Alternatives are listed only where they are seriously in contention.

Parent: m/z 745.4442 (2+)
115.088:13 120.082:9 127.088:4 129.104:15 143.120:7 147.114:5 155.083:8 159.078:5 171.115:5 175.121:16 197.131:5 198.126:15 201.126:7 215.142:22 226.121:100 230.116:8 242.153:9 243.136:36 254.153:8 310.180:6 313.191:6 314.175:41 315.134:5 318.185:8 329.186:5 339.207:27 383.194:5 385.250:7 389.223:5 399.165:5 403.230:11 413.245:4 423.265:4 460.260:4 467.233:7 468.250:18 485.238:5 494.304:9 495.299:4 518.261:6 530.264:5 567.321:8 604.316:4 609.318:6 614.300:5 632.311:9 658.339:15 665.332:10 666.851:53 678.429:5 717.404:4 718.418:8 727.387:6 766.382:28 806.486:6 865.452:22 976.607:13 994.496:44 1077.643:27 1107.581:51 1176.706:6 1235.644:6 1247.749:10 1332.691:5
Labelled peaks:
* 147.114 = y1
* 310.180 = y2
* 423.265 = y3
* 494.304 = y4
* 678.429 = y6
* 806.486 = y7
* 1077.643 = y10
* 1176.706 = y11
* 1247.749 = y12
* 243.136 = b2
* 314.175 = b3
* 413.245 = b4
* 129.104 = y1-H2O
* 215.142 = a2
* 385.250 = a4
* 313.191 = int(LQA)
* 329.186 = int(AVTG)
Top candidate: IEAVTGLQAIALYK - 99%
Monoisotopic mass: 1488.8552 Da | Bonds covered: 9 of 13 | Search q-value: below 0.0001 | Observed mass: 1488.874 Da
Probable second peptide in the scan: GVPQIEVTFDIDR (2+), giving y1 175.121, b3 254.153, b5 495.299, y4 518.261, y5 665.332, y6 766.382, y7 865.452, y8 994.496, y9 1107.581, y10 1235.644, y11 1332.691

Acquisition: The sample: material: bacterial cells; medium: meat simulation medium; time: exponential growth phase. The sample was digested using trypsin. Acquisition details: instrument Q Exactive HF-X, fragmentation HCD.